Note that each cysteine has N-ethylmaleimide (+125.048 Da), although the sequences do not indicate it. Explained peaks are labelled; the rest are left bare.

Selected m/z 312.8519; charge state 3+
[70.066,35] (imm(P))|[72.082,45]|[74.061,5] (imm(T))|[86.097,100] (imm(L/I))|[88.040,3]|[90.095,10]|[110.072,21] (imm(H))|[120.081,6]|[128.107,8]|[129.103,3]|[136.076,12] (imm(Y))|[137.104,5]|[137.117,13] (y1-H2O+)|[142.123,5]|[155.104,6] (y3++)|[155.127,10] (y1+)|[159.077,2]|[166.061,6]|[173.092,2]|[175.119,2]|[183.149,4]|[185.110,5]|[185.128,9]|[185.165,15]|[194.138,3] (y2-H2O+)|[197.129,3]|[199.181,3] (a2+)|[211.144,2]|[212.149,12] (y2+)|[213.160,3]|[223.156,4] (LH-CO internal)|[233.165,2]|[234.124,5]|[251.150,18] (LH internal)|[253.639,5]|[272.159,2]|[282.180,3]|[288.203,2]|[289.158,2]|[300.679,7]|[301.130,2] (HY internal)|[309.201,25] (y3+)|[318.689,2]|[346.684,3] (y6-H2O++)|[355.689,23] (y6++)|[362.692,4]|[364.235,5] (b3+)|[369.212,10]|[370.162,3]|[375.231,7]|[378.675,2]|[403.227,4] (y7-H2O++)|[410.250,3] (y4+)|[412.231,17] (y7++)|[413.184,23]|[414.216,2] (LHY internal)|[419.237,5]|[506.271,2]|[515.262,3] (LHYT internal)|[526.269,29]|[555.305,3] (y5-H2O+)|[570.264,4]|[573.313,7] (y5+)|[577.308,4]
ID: LLHYTPGK(+8.01) [99%]
Modified residues: a heavy SILAC label on K8
Formula: C38[13C]6H69N9[15N]2O11
Share of listed intensity explained: 56%
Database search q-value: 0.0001
From protein: Phosphatidylinositol glycan anchor biosynthesis class T (PIG-T, Q9W3G0)
Residues: 419-426
Taxon: Drosophila melanogaster
Observed mass: 935.534 Da
Residues the ladder does not order: none

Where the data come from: Sample origin: Drosophila melanogaster. The sample: strain: S2R+; material: cells; silac mix: Hakai knockdown (heavy) vs lacZ control knockdown (light), forward. Digestion protease: trypsin. The instrument in this experiment was Q Exactive Plus; ions were fragmented by HCD.